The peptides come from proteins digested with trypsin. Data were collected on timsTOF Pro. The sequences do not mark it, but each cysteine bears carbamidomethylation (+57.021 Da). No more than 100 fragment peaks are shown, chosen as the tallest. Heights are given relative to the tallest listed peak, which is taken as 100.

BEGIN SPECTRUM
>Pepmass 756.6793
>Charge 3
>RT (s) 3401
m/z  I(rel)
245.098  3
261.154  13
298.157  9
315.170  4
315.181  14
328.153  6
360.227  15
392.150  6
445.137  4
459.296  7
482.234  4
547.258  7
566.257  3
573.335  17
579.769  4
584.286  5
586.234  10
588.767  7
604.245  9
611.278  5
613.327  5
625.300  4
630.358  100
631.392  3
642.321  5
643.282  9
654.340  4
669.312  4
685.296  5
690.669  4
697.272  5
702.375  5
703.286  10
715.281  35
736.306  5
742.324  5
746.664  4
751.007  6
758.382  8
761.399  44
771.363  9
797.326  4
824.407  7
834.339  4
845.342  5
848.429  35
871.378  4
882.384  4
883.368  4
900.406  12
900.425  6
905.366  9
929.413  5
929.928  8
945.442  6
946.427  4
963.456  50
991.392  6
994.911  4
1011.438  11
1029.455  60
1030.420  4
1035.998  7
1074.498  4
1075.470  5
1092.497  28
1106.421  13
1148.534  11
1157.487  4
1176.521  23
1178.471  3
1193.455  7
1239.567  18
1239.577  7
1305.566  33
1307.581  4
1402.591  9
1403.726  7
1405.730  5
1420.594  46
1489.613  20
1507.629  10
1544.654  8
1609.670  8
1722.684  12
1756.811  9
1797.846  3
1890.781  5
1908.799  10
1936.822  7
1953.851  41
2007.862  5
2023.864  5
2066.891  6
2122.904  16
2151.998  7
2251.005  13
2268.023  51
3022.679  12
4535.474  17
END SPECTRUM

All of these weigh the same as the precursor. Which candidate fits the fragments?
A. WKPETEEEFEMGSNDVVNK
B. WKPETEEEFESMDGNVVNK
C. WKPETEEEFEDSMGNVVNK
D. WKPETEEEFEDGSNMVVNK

Answer C: WKPETEEEFEDSMGNVVNK. Looking at matched b and y ions, we get 19 for A, 21 for B, 25 for C and 21 for D.

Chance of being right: 99%
Marked peaks:
| m/z | ion |
|---|---|
| 261.154 | y2 |
| 298.157 | b2-NH3 |
| 315.181 | b2 |
| 328.153 | PET internal |
| 360.227 | y3 |
| 459.296 | y4 |
| 482.234 | y9++ |
| 573.335 | y5 |
| 586.234 | PETEE internal |
| 588.767 | b9++ |
| 611.278 | y11-H2O++ |
| 613.327 | y6-NH3 |
| 625.300 | b5-NH3 |
| 630.358 | y6 |
| 642.321 | b5 |
| 715.281 | PETEEE internal |
| 751.007 | p-NH3+++ |
| 761.399 | y7 |
| 771.363 | b6 |
| 848.429 | y8 |
| 900.406 | b7 |
| 905.366 | b15++ |
| 945.442 | y9-H2O |
| 946.427 | y9-NH3 |
| 963.456 | y9 |
| 1011.438 | b8-H2O |
| 1029.455 | b8 |
| 1074.498 | y10-H2O |
| 1075.470 | y10-NH3 |
| 1092.497 | y10 |
| 1176.521 | b9 |
| 1239.567 | y11 |
| 1305.566 | b10 |
| 1402.591 | b11-H2O |
| 1420.594 | b11 |
| 1489.613 | b12-H2O |
| 1507.629 | b12 |
| 1609.670 | y14-NH3 |
| 1890.781 | b16-H2O |
| 1908.799 | b16 |
| 1936.822 | y17-NH3 |
| 1953.851 | y17 |
| 2007.862 | b17 |
| 2268.023 | p |